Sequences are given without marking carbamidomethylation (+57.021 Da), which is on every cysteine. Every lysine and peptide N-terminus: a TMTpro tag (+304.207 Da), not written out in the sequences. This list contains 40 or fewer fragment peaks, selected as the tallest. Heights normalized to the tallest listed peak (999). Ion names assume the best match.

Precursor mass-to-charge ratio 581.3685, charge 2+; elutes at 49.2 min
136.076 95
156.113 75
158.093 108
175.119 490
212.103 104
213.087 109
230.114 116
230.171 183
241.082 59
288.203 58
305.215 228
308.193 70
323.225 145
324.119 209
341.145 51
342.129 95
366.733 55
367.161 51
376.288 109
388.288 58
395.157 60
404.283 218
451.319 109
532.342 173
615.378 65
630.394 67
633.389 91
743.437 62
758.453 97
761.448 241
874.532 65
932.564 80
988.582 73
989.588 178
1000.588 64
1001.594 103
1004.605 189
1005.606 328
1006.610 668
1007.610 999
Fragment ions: 175.12 is y1 | 288.20 is y2 | 630.39 is y5 | 758.45 is y6 | 404.28 is b1 | 532.34 is b2 | 633.39 is b3 | 761.45 is b4 | 874.53 is b5 | 158.09 is y1-NH3 | 615.38 is b3-H2O | 743.44 is b4-H2O | 376.29 is a1 | 305.22 is tag ion
Ranking:
1. VQTQLLR (near certain)
Mods: only the fixed ones
Elemental formula: C45[13C]7H93N13[15N]2O14
Monoisotopic mass: 1160.7202 Da
Precursor mass error: +1.9 ppm
Explained intensity: 32%
Bond coverage: 6 of 6
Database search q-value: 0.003
Source protein: Integrin alpha-IIb (Itga2b, Q9QUM0)
Location: 977-983
Taxon: Mus musculus

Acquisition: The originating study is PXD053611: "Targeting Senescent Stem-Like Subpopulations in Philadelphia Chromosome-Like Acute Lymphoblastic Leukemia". The analysed material came from Mus musculus. Sample details: run type: fraction series; material: leukemia cells from xenograft; health: CRLF2-rearranged Ph-like B-cell acute lymphoblastic leukemia; treatment: ruxolitinib in vivo; extract: TiO2 phosphopeptide enrichment; mixed channels: ruxolitinib 0, 3, 7, 28, 56 days in two xenograft models; fraction: 11. Proteins were subjected to digestion with trypsin. How were the spectra acquired? On Q Exactive HF, using HCD.